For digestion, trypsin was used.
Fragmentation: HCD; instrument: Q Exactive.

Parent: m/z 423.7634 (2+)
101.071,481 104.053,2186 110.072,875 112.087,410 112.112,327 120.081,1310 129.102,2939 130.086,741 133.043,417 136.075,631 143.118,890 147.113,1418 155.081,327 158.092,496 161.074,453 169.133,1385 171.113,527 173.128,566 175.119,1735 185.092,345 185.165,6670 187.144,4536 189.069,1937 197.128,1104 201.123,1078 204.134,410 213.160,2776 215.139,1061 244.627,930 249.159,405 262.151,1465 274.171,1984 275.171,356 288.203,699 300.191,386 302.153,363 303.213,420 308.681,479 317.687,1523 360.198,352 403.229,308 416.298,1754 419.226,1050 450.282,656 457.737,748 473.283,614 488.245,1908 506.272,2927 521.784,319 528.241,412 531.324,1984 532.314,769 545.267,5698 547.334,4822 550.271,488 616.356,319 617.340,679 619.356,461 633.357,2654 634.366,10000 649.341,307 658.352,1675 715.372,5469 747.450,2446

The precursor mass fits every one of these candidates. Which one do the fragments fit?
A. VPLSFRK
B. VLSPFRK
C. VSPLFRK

B - VLSPFRK.

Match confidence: almost certain, 99%
Identified fragments:
147.113,y1
303.213,y2
450.282,y3
547.334,y4
274.171,y4++
634.366,y5
317.687,y5++
747.450,y6
213.160,b2
300.191,b3
129.102,y1-H2O
130.086,y1-NH3
616.356,y5-H2O
617.340,y5-NH3
308.681,y5-H2O++
185.165,a2
112.087,imm R-NH3
120.081,imm F